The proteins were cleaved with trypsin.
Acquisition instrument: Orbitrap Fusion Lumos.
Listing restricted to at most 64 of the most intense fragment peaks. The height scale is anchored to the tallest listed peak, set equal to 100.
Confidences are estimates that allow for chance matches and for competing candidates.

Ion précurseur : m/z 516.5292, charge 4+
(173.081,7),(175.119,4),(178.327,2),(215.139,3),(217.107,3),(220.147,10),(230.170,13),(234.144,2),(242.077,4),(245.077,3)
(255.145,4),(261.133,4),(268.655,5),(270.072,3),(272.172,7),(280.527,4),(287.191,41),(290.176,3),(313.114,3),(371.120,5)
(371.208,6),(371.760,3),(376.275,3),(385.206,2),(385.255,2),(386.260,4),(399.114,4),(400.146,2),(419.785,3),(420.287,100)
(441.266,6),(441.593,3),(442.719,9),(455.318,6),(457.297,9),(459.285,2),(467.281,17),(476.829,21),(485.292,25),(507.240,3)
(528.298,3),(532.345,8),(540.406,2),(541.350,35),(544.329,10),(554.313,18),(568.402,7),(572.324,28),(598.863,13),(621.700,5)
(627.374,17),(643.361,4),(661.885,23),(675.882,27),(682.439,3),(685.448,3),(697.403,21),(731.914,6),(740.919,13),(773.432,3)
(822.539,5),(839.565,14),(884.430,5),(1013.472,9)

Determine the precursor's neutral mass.
Taking the proton mass 1.00728 off the m/z and then multiplying by 4 gives 2062.088 Da.

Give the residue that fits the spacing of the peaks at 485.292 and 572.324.
The separation is 87.032, consistent with serine (S) at residue mass 87.032.

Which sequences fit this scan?
[TMT6plex]-GPTSAS[Phospho]GDEIPK[TMT6plex]LPR
Estimated probability: 99%

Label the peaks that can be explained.
- 175.119: y1
- 230.170: whole tag
- 245.077: int. DE
- 255.145: y2-NH3
- 272.172: y2
- 280.527: y5+++
- 287.191: b1
- 371.760: y4++
- 385.255: y3
- 420.287: y5++
- 455.318: int. PK[TMT6plex]
- 457.297: a3
- 467.281: b3-H2O
- 476.829: y6++
- 485.292: b3
- 532.345: y7-H2O++
- 541.350: y7++
- 544.329: a4
- 554.313: b4-H2O
- 568.402: int. IPK[TMT6plex]
- 572.324: b4
- 598.863: y8++
- 627.374: y9++
- 643.361: b5
- 661.885: y10-H3PO4++
- 697.403: y11-H3PO4++
- 740.919: y12-H3PO4++
- 822.539: y5-NH3
- 839.565: y5
- 884.430: b8-H3PO4
- 1013.472: b9-H3PO4

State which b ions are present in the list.
b1, b3, b4 and b5.

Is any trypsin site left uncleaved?
1: after K12.